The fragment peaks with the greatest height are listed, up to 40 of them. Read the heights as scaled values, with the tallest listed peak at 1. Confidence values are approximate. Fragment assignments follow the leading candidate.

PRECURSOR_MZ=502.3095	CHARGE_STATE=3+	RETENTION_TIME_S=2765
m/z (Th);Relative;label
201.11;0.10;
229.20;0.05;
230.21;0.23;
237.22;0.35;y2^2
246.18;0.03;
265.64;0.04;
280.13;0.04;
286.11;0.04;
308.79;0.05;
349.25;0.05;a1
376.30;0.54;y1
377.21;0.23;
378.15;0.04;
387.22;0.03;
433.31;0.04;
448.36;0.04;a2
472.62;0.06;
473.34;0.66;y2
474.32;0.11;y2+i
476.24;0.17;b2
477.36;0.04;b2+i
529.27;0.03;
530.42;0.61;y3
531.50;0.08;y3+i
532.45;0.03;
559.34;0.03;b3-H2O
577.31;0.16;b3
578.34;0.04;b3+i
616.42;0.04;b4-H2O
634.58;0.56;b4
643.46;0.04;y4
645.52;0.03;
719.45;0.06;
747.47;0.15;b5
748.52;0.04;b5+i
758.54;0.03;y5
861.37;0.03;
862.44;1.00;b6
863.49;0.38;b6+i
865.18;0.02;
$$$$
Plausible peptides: {"(tmt)-FVTGLDIGPK(tmt)": "99%"}
Mods: a TMT 6/10/11-plex tag on the N-terminus and a TMT 6/10/11-plex tag on K10 | Cleavages seen: 8 of 9 | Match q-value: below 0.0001 | Source protein: Integrin alpha-2 (Itga2, Q62469) | Residues: 195-204

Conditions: The specimen is from Mus musculus. Digest: trypsin. MS instrument: Orbitrap Eclipse. The fragment scans are low resolution (about ±0.5 m/z).